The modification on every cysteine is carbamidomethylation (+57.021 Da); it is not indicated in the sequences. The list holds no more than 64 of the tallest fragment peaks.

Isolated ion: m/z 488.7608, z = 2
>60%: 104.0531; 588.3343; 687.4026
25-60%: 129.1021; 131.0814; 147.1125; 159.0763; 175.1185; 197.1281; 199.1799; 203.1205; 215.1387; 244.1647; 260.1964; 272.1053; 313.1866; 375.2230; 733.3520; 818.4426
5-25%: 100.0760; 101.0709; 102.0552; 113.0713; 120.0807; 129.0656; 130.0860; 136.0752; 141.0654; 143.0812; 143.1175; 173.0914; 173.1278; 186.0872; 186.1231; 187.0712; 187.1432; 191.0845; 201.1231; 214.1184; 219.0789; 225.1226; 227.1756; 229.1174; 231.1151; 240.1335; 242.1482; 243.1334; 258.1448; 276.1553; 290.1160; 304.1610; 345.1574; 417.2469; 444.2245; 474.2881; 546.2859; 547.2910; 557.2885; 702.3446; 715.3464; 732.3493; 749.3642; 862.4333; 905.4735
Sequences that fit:
  ASMVNVVEK (99%)
PTMs: none; Bonds covered: 8 of 8; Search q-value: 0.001; Measured neutral mass: 975.507 Da
Peaks accounted for: M immonium (104.0531), y6 (687.4026), y5 (588.3343), y1 (147.1125), a2 (131.0814), y7 (818.4426), b2 (159.0763), y1-H2O (129.1021), internal MV-CO (203.1205), y3 (375.2230), b3-H2O (272.1053), internal VNV (313.1866), internal VN (214.1184), y1-NH3 (130.0860), internal SM-CO (191.0845), y2-H2O (258.1448), E immonium (102.0552), y2 (276.1553), y8 (905.4735), internal VE-CO (201.1231), internal VN-CO (186.1231), internal SM (219.0789), internal VE (229.1174), y4 (474.2881), internal MVNV (444.2245), b2-H2O (141.0654), internal MVN (345.1574), internal MV (231.1151), b3 (290.1160)

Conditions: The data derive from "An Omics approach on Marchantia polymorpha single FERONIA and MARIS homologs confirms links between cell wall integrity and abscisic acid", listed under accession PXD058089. Origin (species): Marchantia polymorpha. Experimental condition: run type: fraction series; material: thallus with rhizoids; pooled conditions: Tak-1, Tak-2, Mpfer-1, Mpmri-1; extract: strong cation exchange fractionation; fraction: SCX fraction 5. The sample was digested using trypsin. The peptide ions were fragmented by HCD; the mass spectrometer was Q Exactive Plus.